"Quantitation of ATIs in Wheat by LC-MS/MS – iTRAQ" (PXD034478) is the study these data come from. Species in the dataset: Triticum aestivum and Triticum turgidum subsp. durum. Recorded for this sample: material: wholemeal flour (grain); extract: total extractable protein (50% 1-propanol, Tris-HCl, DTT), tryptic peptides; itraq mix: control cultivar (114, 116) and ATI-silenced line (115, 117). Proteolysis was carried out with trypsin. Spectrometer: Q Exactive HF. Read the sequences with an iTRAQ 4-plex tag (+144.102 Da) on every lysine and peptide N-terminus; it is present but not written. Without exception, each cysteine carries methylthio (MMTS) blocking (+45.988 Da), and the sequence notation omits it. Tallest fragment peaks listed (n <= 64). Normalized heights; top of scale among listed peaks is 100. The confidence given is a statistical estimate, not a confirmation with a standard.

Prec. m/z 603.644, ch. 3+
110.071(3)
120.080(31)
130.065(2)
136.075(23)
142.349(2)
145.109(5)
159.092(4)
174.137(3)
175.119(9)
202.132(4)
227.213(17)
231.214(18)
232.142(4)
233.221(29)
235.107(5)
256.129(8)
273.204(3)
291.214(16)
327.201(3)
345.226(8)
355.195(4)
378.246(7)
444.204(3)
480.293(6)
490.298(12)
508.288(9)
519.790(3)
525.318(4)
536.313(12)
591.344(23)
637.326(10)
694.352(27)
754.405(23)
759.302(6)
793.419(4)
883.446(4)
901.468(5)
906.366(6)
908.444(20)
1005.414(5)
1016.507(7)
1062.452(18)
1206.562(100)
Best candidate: SLYEGVDFYTTITR [99%]
Mods: only the fixed ones; Formula: C80[13C]3H125N18[15N]O26; Theoretical neutral mass: 1807.9114 Da; Cleavages seen: 11 of 13
Interpreted peaks: [(120.080, "imm(F)"), (136.075, "imm(Y)"), (145.109, "intact tag"), (175.119, "y1"), (232.142, "b1"), (345.226, "b2"), (480.293, "a3"), (490.298, "y4"), (508.288, "b3"), (591.344, "y5"), (637.326, "b4"), (694.352, "b5"), (754.405, "y6"), (793.419, "b6"), (901.468, "y7"), (908.444, "b7"), (1016.507, "y8")]